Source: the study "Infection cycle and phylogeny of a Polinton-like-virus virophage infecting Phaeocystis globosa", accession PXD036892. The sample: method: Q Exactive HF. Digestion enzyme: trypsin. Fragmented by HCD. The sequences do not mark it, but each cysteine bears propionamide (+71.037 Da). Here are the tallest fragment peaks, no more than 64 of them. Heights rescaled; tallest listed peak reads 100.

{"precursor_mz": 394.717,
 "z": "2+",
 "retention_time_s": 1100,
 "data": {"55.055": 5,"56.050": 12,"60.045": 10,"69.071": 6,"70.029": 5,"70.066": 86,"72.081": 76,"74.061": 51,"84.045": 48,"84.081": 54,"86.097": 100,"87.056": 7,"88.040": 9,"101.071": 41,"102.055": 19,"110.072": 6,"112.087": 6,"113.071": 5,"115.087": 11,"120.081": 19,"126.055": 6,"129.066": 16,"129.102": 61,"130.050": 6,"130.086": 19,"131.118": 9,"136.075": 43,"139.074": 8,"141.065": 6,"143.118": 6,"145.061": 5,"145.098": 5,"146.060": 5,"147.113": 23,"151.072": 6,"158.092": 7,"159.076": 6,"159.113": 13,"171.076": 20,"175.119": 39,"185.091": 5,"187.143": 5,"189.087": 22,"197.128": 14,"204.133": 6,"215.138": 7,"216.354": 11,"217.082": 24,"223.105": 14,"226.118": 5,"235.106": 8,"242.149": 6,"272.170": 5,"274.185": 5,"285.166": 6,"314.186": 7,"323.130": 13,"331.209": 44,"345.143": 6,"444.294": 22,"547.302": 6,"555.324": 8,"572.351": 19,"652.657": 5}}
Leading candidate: TDQLGVR
Certainty: 0.99
Bond coverage: 5 of 6 | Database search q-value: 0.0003 | Order taken from the database: T1-D2
Ions assigned: 72.08 [V immonium] | 74.06 [a(1)] | 84.05 [Q-NH3 immonium] | 86.10 [L/I immonium] | 88.04 [D immonium] | 101.07 [Q immonium] | 112.09 [R-NH3 immonium] | 158.09 [y(1)-NH3] | 175.12 [y(1)] | 189.09 [a(2)] | 217.08 [b(2)] | 274.19 [y(2)] | 314.19 [y(3)-NH3] | 331.21 [y(3)] | 345.14 [b(3)] | 444.29 [y(4)] | 555.32 [y(5)-NH3] | 572.35 [y(5)]